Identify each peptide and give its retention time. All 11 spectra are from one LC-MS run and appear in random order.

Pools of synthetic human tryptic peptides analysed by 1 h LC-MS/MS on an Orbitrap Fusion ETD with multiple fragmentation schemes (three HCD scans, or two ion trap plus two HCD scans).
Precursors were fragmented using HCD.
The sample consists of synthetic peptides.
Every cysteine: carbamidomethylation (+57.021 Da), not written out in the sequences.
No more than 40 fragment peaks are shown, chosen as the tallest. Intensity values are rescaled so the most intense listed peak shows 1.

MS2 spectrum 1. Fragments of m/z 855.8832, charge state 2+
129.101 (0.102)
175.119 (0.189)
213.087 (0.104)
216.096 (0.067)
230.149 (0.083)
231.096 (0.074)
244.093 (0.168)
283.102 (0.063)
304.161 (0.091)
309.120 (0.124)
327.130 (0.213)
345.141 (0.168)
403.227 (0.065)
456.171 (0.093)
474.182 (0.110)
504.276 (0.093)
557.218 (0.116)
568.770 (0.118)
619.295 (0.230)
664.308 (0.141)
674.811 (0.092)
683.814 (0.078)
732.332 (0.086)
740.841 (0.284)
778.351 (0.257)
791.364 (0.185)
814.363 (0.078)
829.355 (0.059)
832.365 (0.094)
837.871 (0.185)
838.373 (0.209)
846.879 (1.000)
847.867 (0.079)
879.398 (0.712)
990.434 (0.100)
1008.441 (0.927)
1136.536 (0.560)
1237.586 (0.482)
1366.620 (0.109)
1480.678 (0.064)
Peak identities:
mz,ion
175.119,y1 +R
304.161,y2 +E
403.227,y3 +V
504.276,y4 +T
664.308,y5 +C
778.351,y6 +N
879.398,y7 +T
1008.441,y8 +E
1136.536,y9 +K
568.770,y9^2
1237.586,y10 +T
619.295,y10^2
1366.620,y11 +E
683.814,y11^2
1480.678,y12 +N
740.841,y12^2
791.364,y13^2 +T
231.096,b2 +ET
345.141,b3 +N
474.182,b4 +E
832.365,b7 +TKE
990.434,y8-H2O
674.811,y11-H2O^2
732.332,y12-NH3^2
213.087,b2-H2O
327.130,b3-H2O
456.171,b4-H2O
557.218,b5-H2O
814.363,b7-H2O
846.879,precursor-H2O^2
216.096,int(TN)
230.149,int(TK)
244.093,int(NE)
Potential peptides:
1. ETNETKETNCTVER - 99%
Elution time: 11.9 minutes

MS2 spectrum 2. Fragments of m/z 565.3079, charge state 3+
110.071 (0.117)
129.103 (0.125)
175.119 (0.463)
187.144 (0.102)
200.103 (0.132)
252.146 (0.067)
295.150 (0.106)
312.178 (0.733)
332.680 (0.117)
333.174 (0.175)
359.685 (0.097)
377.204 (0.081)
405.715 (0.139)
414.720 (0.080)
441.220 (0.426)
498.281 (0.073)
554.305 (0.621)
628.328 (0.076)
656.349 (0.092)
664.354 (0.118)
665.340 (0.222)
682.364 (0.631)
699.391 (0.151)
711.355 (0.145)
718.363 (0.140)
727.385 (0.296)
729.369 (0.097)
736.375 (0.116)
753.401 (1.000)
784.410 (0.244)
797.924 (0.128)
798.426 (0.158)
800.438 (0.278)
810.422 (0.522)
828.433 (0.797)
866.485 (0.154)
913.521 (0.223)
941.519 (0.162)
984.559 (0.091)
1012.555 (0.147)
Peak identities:
mz,ion
175.119,y1 +R
312.178,y2 +H
441.220,y3 +E
554.305,y4 +I
682.364,y5 +Q
753.401,y6 +A
377.204,y6^2
866.485,y7 +I
797.924,y14^2
498.281,b4
656.349,b6 +AS
727.385,b7 +A
828.433,b8 +T
414.720,b8^2
941.519,b9 +I
1012.555,b10 +A
295.150,y2-NH3
664.354,y5-H2O
665.340,y5-NH3
332.680,y5-H2O^2
333.174,y5-NH3^2
736.375,y6-NH3
810.422,b8-H2O
405.715,b8-H2O^2
699.391,a7
800.438,a8
913.521,a9
984.559,a10
200.103,int(AQ)
110.071,H immonium
798.426,y14^2+i
Potential peptides:
1. VNQRASATIAQIEHR - 99%
Elution time: 23.0 minutes

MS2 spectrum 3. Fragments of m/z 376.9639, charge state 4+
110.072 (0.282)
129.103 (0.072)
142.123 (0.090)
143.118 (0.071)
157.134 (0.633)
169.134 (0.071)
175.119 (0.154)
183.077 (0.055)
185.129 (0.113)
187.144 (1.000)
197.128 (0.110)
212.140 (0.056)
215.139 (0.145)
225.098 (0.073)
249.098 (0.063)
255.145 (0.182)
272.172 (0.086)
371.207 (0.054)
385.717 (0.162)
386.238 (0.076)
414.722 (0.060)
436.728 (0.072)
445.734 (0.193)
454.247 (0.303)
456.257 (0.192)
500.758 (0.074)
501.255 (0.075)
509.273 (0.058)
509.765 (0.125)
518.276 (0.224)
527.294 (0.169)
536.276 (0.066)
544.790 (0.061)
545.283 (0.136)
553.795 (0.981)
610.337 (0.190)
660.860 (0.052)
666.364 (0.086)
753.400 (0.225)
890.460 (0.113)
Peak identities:
mz,ion
175.119,y1 +R
272.172,y2 +P
456.257,y4 +PS
527.294,y5 +A
385.717,y7^2 +SR
454.247,y8^2 +H
518.276,y9^2 +Q
553.795,y10^2 +A
610.337,y11^2 +L
660.860,y12^2 +T
185.129,b2 +AL
255.145,y2-NH3
666.364,y6-NH3
753.400,y7-NH3
890.460,y8-NH3
445.734,y8-NH3^2
509.765,y9-NH3^2
544.790,y10-H2O^2
545.283,y10-NH3^2
157.134,a2
187.144,int(LT-CO)
197.128,int(LT-H2O)
215.139,int(LT)
225.098,int(HS)
110.072,H immonium
Potential peptides:
1. ALTLAQHSRAPSPR - 99%
Elution time: 18.2 minutes

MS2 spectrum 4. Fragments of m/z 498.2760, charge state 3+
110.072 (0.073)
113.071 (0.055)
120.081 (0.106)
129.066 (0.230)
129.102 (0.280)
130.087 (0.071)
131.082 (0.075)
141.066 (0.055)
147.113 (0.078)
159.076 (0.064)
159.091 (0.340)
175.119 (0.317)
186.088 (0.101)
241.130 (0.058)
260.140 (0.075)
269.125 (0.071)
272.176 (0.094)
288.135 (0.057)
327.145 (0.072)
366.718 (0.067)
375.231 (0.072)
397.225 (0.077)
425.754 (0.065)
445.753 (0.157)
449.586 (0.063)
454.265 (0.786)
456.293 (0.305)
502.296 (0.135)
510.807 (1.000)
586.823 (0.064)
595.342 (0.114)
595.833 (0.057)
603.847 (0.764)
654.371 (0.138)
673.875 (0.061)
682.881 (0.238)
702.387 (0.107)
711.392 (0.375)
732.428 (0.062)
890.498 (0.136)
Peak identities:
mz,ion
175.119,y1 +R
456.293,y4 +PLA
375.231,y6^2 +HR
425.754,y7^2 +T
454.265,y8^2 +G
510.807,y9^2 +L
603.847,y10^2 +W
654.371,y11^2 +T
682.881,y12^2 +G
711.392,y13^2 +G
129.066,b2 +AG
186.088,b3 +G
732.428,y6-NH3
366.718,y6-NH3^2
890.498,y8-NH3
445.753,y8-NH3^2
502.296,y9-NH3^2
673.875,y12-H2O^2
702.387,y13-H2O^2
269.125,b4-H2O
131.082,int(GT-CO)
141.066,int(GT-H2O)
159.076,int(GT)
260.140,int(TW-CO)
288.135,int(TW)
110.072,H immonium
159.091,W immonium
Potential peptides:
1. AGGTWLGTHRPLAR - 99%
Elution time: 24.7 minutes

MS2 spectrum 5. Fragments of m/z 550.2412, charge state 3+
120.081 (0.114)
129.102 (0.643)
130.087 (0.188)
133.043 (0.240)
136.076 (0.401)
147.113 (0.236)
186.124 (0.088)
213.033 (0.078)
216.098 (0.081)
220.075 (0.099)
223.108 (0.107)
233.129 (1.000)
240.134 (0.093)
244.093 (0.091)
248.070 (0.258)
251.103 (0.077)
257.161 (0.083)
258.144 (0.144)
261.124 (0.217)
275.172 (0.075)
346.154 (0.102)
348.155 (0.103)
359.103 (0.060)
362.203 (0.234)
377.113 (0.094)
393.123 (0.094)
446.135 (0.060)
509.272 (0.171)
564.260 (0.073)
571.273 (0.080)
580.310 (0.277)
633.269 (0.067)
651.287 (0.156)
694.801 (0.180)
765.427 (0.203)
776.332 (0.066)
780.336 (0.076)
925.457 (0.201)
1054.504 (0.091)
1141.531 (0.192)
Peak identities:
mz,ion
147.113,y1 +K
275.172,y2 +Q
362.203,y3 +S
509.272,y4 +F
580.310,y5 +A
765.427,y7 +GK
925.457,y8 +C
1054.504,y9 +E
1141.531,y10 +S
571.273,y10^2
651.287,y11^2 +C
694.801,y12^2 +S
776.332,y13^2 +Y
261.124,b2 +PY
348.155,b3 +S
129.102,y1-H2O
130.087,y1-NH3
257.161,y2-H2O
258.144,y2-NH3
233.129,a2
186.124,int(GK)
216.098,int(SQ)
220.075,int(SC-CO)
223.108,int(YS-CO)
248.070,int(SC)
251.103,int(YS)
346.154,int(CGK)
359.103,int(CSE-H2O)
377.113,int(CSE)
120.081,F immonium
133.043,C(cam) immonium
136.076,Y immonium
Potential peptides:
1. PYSCSECGKAFSQK - 99%
Elution time: 17.2 minutes

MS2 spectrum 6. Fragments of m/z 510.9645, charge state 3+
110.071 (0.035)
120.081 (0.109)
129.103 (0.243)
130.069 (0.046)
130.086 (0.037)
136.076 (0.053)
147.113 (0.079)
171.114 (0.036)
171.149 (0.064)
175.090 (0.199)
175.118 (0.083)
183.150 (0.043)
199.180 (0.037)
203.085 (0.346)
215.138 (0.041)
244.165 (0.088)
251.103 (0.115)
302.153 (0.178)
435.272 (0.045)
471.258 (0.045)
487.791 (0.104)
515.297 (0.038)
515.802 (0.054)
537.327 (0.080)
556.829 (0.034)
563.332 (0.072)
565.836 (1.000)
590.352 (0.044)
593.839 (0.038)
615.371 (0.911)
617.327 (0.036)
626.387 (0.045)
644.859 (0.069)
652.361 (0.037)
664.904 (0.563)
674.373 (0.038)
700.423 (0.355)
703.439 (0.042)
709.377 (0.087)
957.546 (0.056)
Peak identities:
mz,ion
175.118,y1 +R
487.791,y9^2
537.327,y10^2 +V
565.836,y11^2 +G
615.371,y12^2 +V
664.904,y13^2 +V
700.423,y14^2 +A
203.085,b2 +MA
302.153,b3 +V
593.839,b12^2
435.272,y8-H2O^2
957.546,y9-NH3
556.829,y11-H2O^2
175.090,a2
171.114,int(AV)
Potential peptides:
1. MAVVGVSSVSRLLGR - 99%
Elution time: 44.4 minutes

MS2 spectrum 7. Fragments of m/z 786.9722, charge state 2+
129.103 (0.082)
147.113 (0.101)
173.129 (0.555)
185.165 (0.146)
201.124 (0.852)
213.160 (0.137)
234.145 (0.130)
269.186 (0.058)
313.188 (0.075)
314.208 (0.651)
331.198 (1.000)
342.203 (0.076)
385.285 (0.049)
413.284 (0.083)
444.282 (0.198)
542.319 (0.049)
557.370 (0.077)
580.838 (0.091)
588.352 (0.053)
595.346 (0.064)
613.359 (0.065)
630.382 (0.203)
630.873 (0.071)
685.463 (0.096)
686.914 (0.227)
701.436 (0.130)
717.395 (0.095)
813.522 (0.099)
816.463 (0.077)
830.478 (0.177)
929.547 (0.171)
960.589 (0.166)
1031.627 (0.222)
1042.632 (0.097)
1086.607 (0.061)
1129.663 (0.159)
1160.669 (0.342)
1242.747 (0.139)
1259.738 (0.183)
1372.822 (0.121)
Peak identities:
mz,ion
147.113,y1 +K
234.145,y2 +S
331.198,y3 +P
444.282,y4 +L
557.370,y5 +L
685.463,y6 +K
813.522,y7 +Q
960.589,y8 +F
1031.627,y9 +A
1160.669,y10 +E
580.838,y10^2
1259.738,y11 +V
1372.822,y12 +L
686.914,y12^2
201.124,b2 +TV
314.208,b3 +L
542.319,b5 +VE
613.359,b6 +A
1129.663,b10
1242.747,b11 +L
129.103,y1-H2O
313.188,y3-H2O
595.346,b6-H2O
173.129,a2
185.165,int(VL-CO)
213.160,int(VL)
342.203,int(LVE)
Potential peptides:
1. TVLVEAFQKLLPSK - 99%
Elution time: 50.5 minutes

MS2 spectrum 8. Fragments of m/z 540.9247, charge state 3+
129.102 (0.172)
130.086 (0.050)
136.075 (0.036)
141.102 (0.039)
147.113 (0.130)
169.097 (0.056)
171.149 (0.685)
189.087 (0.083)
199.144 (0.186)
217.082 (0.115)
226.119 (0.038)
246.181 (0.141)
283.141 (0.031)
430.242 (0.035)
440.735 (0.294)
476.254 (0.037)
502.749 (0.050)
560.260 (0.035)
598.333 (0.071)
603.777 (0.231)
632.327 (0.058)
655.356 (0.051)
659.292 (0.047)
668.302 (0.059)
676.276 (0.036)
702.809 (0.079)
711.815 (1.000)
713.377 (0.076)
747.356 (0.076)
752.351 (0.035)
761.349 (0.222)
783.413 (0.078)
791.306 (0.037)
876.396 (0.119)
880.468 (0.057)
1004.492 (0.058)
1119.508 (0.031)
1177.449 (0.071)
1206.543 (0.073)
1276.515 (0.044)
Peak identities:
mz,ion
147.113,y1 +K
246.181,y2 +V
632.327,y5 +QEE
747.356,y6 +D
876.396,y7 +E
1004.492,y8 +K
502.749,y8^2
1119.508,y9 +D
560.260,y9^2
1206.543,y10 +S
603.777,y10^2
668.302,y11^2 +E
711.815,y12^2 +S
761.349,y13^2 +V
199.144,b2 +VV
129.102,y1-H2O
130.086,y1-NH3
659.292,y11-H2O^2
702.809,y12-H2O^2
752.351,y13-H2O^2
171.149,a2
189.087,int(SE-CO)
217.082,int(SE)
Potential peptides:
1. VVSESDKEDQEEVK - 99%
Elution time: 13.6 minutes

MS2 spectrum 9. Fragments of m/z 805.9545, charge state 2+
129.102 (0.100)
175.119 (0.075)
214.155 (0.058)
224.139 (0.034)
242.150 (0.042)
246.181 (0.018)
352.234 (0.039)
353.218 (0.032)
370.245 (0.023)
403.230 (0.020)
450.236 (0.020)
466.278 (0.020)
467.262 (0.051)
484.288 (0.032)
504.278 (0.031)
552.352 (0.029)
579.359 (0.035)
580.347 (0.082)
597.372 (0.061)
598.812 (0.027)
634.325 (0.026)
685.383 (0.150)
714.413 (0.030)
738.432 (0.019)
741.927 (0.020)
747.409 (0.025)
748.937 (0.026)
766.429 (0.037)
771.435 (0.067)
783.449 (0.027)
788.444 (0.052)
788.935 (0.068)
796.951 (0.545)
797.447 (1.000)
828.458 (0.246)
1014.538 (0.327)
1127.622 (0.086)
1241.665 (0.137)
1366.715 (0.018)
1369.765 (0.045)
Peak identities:
mz,ion
175.119,y1 +R
403.230,y3 +LD
504.278,y4 +T
714.413,y6 +PI
771.435,y7 +G
828.458,y8 +G
1014.538,y9 +W
1127.622,y10 +I
1241.665,y11 +N
1369.765,y12 +K
685.383,y12^2
741.927,y13^2 +L
242.150,b2 +QL
370.245,b3 +K
484.288,b4 +N
597.372,b5 +I
783.449,b6 +W
224.139,b2-H2O
352.234,b3-H2O
353.218,b3-NH3
466.278,b4-H2O
467.262,b4-NH3
579.359,b5-H2O
580.347,b5-NH3
766.429,b6-NH3
214.155,a2
796.951,precursor-H2O^2
797.447,precursor-NH3^2
Potential peptides:
1. QLKNIWGGPITLDR - 99%
Elution time: 41.1 minutes

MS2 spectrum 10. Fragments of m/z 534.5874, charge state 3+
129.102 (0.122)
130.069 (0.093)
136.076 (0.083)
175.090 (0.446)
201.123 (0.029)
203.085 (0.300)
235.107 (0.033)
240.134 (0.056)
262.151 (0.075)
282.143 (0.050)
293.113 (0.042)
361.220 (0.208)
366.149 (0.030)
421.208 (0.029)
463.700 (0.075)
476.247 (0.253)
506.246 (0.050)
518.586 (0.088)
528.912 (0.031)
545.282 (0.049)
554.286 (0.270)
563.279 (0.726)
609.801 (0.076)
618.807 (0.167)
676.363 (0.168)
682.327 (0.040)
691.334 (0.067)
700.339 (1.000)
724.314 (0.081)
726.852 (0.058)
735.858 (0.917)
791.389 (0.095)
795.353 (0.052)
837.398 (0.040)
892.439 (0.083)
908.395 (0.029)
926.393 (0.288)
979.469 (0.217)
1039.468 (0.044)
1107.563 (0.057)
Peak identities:
mz,ion
262.151,y2 +SR
361.220,y3 +V
476.247,y4 +D
563.279,y5 +S
282.143,y5^2
676.363,y6 +I
791.389,y7 +D
892.439,y8 +T
979.469,y9 +S
1107.563,y10 +K
554.286,y10^2
618.807,y11^2 +E
700.339,y12^2 +Y
735.858,y13^2 +A
203.085,b2 +MA
366.149,b3 +Y
926.393,b8
463.700,b8^2
1039.468,b9 +I
545.282,y10-H2O^2
609.801,y11-H2O^2
691.334,y12-H2O^2
726.852,y13-H2O^2
175.090,a2
528.912,precursor-NH3^3
201.123,int(IS)
235.107,int(AY)
293.113,int(YE)
421.208,int(YEK)
136.076,Y immonium
Potential peptides:
1. MAYEKSTDISDVSR - 99%
Elution time: 23.0 minutes

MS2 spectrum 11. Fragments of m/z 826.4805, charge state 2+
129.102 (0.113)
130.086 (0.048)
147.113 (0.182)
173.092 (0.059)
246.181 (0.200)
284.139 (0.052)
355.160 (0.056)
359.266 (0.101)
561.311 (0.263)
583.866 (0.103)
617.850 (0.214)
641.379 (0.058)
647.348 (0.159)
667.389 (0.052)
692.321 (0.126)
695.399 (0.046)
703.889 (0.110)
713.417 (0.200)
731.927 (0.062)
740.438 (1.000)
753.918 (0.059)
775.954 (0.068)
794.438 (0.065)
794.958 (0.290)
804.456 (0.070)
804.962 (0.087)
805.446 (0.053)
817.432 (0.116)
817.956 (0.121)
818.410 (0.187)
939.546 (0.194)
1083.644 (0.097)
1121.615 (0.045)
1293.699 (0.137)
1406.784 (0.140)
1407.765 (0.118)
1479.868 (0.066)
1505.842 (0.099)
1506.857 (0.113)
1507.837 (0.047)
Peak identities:
mz,ion
147.113,y1 +K
246.181,y2 +V
359.266,y3 +I
713.417,y6 +PQE
1083.644,y9 +TRI
1479.868,y12 +PWI
740.438,y12^2
775.954,y13^2 +A
173.092,b2 +TA
939.546,b8
1293.699,b11 +PQE
647.348,b11^2
1406.784,b12 +I
703.889,b12^2
1505.842,b13 +V
129.102,y1-H2O
130.086,y1-NH3
695.399,y6-H2O
731.927,y12-NH3^2
817.956,precursor-NH3^2
284.139,int(PW)
355.160,int(PQE)
1506.857,b13+i
Potential peptides:
1. TAPWITRIPQEIVK - 99%
Elution time: 43.7 minutes